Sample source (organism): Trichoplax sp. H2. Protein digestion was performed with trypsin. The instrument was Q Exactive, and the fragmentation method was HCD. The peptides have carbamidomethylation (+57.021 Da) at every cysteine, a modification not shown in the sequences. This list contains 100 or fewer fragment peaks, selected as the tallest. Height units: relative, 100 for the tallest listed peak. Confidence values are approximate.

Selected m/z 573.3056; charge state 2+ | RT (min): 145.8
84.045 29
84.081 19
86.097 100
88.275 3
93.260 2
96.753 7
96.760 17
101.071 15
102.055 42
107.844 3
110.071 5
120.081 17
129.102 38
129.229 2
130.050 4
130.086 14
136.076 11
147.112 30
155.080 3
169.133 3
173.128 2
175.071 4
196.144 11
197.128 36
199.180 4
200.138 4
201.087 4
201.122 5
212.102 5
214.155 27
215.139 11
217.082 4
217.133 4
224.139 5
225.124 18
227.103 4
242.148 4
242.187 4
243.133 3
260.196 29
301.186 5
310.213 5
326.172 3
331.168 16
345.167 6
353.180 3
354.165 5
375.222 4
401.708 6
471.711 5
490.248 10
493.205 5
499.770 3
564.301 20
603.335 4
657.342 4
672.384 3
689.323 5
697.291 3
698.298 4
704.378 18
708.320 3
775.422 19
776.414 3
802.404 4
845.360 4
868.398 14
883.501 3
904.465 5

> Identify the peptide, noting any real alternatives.
QLEATIDDIK - high

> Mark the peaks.
84.05 immonium E-H2O; 84.08 immonium K-NH3; 86.10 immonium L/I; 101.07 a1; 102.06 immonium E; 129.10 y1-H2O; 130.09 y1-NH3; 147.11 y1; 197.13 int. TI-H2O; 201.09 int. EA; 214.16 a2; 215.14 int. TI; 224.14 b2-H2O; 225.12 b2-NH3; 242.15 b2; 242.19 y2-H2O; 243.13 int. LE; 260.20 y2; 353.18 b3-H2O; 354.17 b3-NH3; 375.22 y3; 490.25 y4; 564.30 parent-H2O++; 603.34 y5; 704.38 y6; 775.42 y7; 868.40 b8-H2O; 904.47 y8

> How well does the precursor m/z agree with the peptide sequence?
Theoretical m/z 573.3061; mass error -0.8 ppm.

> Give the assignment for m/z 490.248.
The ion y4 accounts for m/z 490.248: the last 4 residues (DDIK), charge 1+.

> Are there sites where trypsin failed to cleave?
None were missed.

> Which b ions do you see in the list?
b2.